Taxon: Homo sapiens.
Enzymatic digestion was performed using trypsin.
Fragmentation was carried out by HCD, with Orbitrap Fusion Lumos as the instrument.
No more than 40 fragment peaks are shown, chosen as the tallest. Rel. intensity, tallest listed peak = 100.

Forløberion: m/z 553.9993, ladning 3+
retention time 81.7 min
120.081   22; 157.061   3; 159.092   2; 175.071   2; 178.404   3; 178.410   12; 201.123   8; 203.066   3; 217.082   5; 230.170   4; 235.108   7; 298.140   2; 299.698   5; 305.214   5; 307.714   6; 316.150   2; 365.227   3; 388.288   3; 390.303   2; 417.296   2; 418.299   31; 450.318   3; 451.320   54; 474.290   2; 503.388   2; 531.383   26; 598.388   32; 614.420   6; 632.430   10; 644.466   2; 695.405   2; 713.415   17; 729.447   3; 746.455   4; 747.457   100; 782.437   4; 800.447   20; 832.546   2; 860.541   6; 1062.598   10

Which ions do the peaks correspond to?
747.457 (b4); 451.320 (y1); 598.388 (y2); 418.299 (b1); 531.383 (b2); 120.081 (imm. F); 800.447 (y4); 713.415 (y3); 632.430 (b3); 1062.598 (b7); 201.123 (int. IS); 860.541 (b5); 614.420 (b3-H2O); 305.214 (tag ion); 299.698 (y2++); 217.082 (int. TD); 782.437 (y4-H2O); 203.066 (int. SD); 729.447 (b4-H2O); 175.071 (int. SD-CO); 390.303 (a1); 298.140 (int. DIS-H2O); 695.405 (y3-H2O); 832.546 (a5); 316.150 (int. DIS); 503.388 (a2)

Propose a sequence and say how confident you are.
[TMTpro]-LITDISDFK[TMTpro]
Estimated confidence: firm, 99%